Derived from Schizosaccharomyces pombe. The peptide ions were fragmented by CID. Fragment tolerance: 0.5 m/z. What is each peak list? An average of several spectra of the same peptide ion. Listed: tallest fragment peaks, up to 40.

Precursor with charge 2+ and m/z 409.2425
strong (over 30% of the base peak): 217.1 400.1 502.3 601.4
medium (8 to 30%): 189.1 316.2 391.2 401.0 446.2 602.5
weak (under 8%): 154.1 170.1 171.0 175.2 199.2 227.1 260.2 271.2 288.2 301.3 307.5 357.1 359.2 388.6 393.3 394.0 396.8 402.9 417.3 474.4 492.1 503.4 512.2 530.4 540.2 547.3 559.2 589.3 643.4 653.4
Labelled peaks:
175.2,y1
189.1,a2
199.2,b2-18
217.1,b2
301.3,y5^2
316.2,b3
400.1,parent-18^2
417.3,b4
502.3,y4
503.4,y4 iso1
512.2,b5-18
530.4,b5
601.4,y5
602.5,y5 iso1
643.4,b6
Peptide: SEVTLLR
Conf.: confident, 98%
Mods: none | Calculated monoisotopic mass: 816.4705 Da | Matched intensity: 74% | Organism: Schizosaccharomyces pombe | Order not fixed by the main ion series: S1-E2